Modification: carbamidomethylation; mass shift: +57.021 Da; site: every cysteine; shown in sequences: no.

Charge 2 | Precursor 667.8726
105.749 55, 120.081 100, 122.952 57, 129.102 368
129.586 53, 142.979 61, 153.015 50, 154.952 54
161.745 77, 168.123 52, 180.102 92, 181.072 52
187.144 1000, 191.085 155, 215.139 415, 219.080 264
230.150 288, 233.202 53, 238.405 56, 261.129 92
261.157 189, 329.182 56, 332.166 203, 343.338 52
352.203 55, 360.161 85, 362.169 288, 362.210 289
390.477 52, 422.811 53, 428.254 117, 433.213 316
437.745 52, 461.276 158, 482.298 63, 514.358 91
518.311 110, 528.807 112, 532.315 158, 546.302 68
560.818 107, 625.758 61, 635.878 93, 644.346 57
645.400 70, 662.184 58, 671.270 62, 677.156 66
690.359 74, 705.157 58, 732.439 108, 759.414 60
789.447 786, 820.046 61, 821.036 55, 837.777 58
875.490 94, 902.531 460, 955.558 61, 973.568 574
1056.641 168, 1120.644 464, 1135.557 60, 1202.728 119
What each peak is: 187.144 [a2] | 191.085 [internal-M(+15.99)A-CO] | 215.139 [b2] | 219.080 [internal-M(+15.99)A] | 230.150 [internal-TK] | 261.129 [internal-LM(+15.99)] | 261.157 [y2] | 329.182 [internal-ALGS] | 332.166 [internal-LM(+15.99)A] | 362.169 [b3] | 362.210 [y3] | 433.213 [b4] | 461.276 [y4] | 482.298 [b5-CH4SO] | 528.807 [y11-CH4SO++] | 532.315 [y5] | 546.302 [b5] | 560.818 [y11++] | 635.878 [precursor-CH4SO++] | 645.400 [y6] | 690.359 [b7] | 732.439 [y7] | 789.447 [y8] | 902.531 [y9] | 955.558 [y10-H2O] | 973.568 [y10]
Best hit: TLM(+15.99)ALGSLAVTKN
Est. probability: 99%
Modifications: oxidation on M3; Protein: Transgelin (TAGLN, Q01995); Organism: Homo sapiens; Precursor neutral mass: 1333.731 Da; Residues the ladder does not order: T1-L2, K12-N13

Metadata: Sample from Homo sapiens. The experiment used HCD for fragmentation.